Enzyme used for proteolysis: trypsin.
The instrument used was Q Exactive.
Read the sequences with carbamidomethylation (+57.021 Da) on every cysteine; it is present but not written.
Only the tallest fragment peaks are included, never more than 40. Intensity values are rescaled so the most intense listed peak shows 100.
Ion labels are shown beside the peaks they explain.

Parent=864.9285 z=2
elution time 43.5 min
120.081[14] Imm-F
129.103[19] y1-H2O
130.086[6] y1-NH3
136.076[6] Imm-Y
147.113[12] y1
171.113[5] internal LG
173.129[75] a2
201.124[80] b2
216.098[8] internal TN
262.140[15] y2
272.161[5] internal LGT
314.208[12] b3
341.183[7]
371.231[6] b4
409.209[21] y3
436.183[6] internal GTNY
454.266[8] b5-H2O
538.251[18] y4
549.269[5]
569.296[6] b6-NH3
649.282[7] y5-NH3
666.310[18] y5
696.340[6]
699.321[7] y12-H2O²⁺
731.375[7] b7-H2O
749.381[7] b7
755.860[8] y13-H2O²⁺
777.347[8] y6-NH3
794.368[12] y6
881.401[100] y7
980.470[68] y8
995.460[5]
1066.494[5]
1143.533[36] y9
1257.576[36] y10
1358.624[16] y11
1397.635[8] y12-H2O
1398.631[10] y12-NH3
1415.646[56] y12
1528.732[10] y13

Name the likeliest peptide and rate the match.
SLLGTNYVSQQEFDK
Posterior probability: 99%